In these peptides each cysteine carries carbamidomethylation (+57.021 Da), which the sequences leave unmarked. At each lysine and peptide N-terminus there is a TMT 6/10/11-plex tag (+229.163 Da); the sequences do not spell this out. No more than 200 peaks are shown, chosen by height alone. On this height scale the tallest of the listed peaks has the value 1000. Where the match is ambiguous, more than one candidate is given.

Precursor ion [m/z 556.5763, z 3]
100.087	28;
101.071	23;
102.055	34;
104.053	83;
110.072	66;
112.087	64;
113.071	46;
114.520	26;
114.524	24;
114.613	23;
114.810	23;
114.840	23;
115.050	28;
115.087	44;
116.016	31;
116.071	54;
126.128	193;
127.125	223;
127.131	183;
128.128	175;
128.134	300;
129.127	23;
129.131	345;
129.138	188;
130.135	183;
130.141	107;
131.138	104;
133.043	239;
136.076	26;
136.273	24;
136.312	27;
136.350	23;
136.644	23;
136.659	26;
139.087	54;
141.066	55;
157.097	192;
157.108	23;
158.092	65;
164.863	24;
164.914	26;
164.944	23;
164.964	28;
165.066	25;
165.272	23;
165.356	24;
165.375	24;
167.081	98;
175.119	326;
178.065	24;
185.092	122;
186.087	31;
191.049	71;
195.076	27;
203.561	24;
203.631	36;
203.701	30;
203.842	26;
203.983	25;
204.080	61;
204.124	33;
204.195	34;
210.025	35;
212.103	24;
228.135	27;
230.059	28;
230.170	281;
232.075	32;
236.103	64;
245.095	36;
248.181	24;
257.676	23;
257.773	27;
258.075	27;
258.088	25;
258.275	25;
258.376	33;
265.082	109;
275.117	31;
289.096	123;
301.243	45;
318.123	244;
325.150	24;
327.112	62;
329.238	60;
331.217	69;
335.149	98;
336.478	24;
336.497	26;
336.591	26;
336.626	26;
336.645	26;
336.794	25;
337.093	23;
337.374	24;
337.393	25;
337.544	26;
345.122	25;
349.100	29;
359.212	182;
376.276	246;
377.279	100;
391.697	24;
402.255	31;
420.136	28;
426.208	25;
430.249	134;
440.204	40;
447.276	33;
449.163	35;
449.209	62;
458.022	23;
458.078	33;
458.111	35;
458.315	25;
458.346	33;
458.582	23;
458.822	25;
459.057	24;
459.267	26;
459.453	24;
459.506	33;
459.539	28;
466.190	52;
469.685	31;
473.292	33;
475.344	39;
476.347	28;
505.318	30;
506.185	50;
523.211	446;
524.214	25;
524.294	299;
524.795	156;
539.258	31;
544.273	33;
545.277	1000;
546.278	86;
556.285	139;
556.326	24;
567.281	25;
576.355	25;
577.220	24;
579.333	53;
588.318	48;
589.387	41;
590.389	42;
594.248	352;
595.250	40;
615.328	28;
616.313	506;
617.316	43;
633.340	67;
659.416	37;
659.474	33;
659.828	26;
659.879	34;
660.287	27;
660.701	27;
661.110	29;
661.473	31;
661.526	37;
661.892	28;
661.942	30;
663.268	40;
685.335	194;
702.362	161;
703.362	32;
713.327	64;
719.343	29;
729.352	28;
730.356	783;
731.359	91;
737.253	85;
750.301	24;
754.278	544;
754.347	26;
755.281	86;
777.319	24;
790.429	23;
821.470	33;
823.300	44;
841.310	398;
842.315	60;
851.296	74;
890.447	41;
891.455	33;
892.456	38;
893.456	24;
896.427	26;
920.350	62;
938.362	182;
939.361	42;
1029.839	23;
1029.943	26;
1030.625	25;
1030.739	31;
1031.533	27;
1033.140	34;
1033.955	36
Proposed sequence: EADANPSCAGMCR [confident, 99%]
Modified residues: only the fixed ones; Molecular formula: C61[13C]4H107N20[15N]O24S3; Share of listed intensity explained: 66%; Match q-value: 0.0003; Protein match: Nuclear pore complex protein Nup85 (Nup85, Q8R480); Position in protein: 219-231; Taxon: Mus musculus; Order not shown by the fragments: none
Ions assigned: 175.119 y1, 335.149 y2, 466.190 y3, 523.211 y4, 594.248 y5, 754.278 y6, 841.310 y7, 938.362 y8, 469.685 y8^2, 359.212 b1, 430.249 b2, 545.277 b3, 616.313 b4, 730.356 b5, 157.108 y1-H2O, 158.092 y1-NH3, 318.123 y2-NH3, 449.163 y3-NH3, 506.185 y4-NH3, 577.220 y5-NH3, 737.253 y6-NH3, 823.300 y7-H2O, 920.350 y8-H2O, 713.327 b5-NH3, 896.427 b7-H2O, 331.217 a1, 402.255 a2, 588.318 a4, 702.362 a5, 157.097 internal PS-CO, 167.081 internal PS-H2O, 185.092 internal PS, 186.087 internal AN, 204.080 internal CA-CO, 212.103 internal NP, 232.075 internal CA, 289.096 internal CAG, 327.112 internal PSC-H2O, 345.122 internal PSC, 349.100 internal GMC, 420.136 internal CAGM, 102.055 imm E, 104.053 imm M, 112.087 imm R-NH3, 133.043 imm C(cam), 230.170 tag ion, 126.128 reporter ion, 127.125 reporter ion, 127.131 reporter ion, 128.128 reporter ion, 128.134 reporter ion, 129.127 reporter ion, 129.131 reporter ion, 129.138 reporter ion, 130.135 reporter ion, 130.141 reporter ion, 131.138 reporter ion, 524.214 y4 iso1, 546.278 b3 iso1, 595.250 y5 iso1, 617.316 b4 iso1, 703.362 a5 iso1, 731.359 b5 iso1, 755.281 y6 iso1, 842.315 y7 iso1, 939.361 y8 iso1

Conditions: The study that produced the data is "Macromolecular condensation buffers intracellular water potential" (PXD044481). Sample source (organism): Mus musculus. The sample: material: primary lung fibroblasts; tmt channels: control, hypoosmotic, hyperosmotic, low temperature, high temperature (duplicates) mixed in one run. Proteolytic enzyme: trypsin. These are HCD spectra acquired on Q Exactive.